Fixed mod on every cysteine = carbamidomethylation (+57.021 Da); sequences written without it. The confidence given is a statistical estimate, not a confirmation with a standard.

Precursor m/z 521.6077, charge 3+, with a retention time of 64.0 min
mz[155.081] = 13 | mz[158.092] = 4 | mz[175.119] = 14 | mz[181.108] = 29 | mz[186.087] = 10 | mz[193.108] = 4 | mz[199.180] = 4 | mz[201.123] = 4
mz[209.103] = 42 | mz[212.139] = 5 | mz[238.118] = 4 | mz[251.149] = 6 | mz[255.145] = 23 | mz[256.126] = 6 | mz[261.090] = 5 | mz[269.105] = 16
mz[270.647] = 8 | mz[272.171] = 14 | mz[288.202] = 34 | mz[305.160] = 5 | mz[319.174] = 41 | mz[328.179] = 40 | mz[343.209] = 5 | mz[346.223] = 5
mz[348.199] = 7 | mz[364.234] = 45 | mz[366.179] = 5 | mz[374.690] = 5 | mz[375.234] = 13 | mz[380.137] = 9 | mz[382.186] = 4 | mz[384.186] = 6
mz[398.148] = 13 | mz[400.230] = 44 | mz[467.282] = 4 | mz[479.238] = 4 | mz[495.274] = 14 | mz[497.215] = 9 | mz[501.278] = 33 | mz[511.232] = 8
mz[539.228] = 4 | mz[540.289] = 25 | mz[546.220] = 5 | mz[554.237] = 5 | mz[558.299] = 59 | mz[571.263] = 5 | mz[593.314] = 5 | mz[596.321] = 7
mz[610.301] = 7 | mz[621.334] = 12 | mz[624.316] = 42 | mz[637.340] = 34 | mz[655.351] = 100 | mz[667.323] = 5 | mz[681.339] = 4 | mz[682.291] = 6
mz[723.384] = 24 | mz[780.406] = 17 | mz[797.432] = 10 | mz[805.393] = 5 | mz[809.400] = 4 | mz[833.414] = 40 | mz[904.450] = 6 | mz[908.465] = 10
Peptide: IIHMEVGQPGTGAPR, 99%
Molecular formula: C67H111N21O20S; Precursor mass error: -1.4 ppm; Explained intensity: 72%; Cleavages seen: 12 of 14; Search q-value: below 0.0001; Protein match: Aminotransferase (SPO2589, Q5LQA4); Neutral mass: 1561.801 Da; Stretches of unproven order: I1-H3
Matched peaks: {"655.351": "y7", "558.299": "y6", "364.234": "b3", "400.230": "y4", "624.316": "b5", "319.174": "y7-H2O^2", "328.179": "y7^2", "637.340": "y7-H2O", "501.278": "y5", "540.289": "y6-H2O", "723.384": "b6", "255.145": "y2-NH3", "780.406": "b7", "269.105": "internal-HM", "495.274": "b4", "175.119": "y1", "272.171": "y2", "398.148": "internal-HME", "155.081": "internal-PG", "908.465": "b8", "186.087": "internal-GQ", "497.215": "internal-HMEV", "380.137": "internal-HME-H2O", "270.647": "y6-H2O^2", "511.232": "internal-IHME", "596.321": "a5", "251.149": "internal-IH", "256.126": "internal-PGT", "384.186": "internal-QPGT", "343.209": "y3", "261.090": "internal-ME", "346.223": "b3-H2O", "238.118": "internal-PGT-H2O", "199.180": "a2", "467.282": "a4", "158.092": "y1-NH3"}

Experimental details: Species listed for the study: Alteromonas macleodii and Ruegeria pomeroyi DSS-3. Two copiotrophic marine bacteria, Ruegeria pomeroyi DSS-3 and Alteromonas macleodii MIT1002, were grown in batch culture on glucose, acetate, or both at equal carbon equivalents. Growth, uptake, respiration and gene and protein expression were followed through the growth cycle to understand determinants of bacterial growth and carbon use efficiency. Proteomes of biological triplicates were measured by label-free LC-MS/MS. Sample conditions: strain: DSS-3; material: cells; medium: acetate. The enzyme used for digestion was trypsin. Data acquired on Orbitrap Fusion.